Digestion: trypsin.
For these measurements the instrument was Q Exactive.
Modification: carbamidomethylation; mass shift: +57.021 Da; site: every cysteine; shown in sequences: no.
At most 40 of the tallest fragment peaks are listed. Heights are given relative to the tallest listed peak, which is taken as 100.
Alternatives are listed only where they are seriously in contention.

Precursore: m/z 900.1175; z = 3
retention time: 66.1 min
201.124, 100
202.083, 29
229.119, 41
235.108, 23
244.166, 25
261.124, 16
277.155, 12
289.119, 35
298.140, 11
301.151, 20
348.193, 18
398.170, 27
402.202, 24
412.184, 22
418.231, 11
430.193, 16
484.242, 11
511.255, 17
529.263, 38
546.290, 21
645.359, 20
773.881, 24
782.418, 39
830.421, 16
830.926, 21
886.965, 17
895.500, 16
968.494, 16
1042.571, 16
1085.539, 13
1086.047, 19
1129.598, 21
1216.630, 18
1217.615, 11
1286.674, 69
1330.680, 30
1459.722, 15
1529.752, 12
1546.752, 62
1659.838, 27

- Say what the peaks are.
  201.12  a2
1546.75  y14
229.12  b2
782.42  y7
529.26  b5
1330.68  y12
202.08  internal SN
398.17  internal YAY
1659.84  y15
244.17  y2
773.88  y14^2
402.20  a4
235.11  internal YA
412.18  b4-H2O
546.29  y5
830.93  y15^2 isotope
1129.60  y10
301.15  internal SNV
645.36  y6
1086.05  y19^2 isotope
1216.63  y11
348.19  internal AYL
886.97  y16^2
511.26  b5-H2O
895.50  y8
968.49  y17^2
430.19  b4
830.42  y15^2
1042.57  y9
1459.72  y13
1085.54  y19^2
277.16  internal YL
298.14  b3-H2O
418.23  y4

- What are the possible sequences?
  DISNVYAYLLSENSSFLHVQSSPK (prob. 0.99)

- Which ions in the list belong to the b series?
  b2, b4 and b5.

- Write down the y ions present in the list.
  y2, y4, y5, y6, y7, y8, y9, y10, y11, y12, y13, y14, y15, y16, y17 and y19.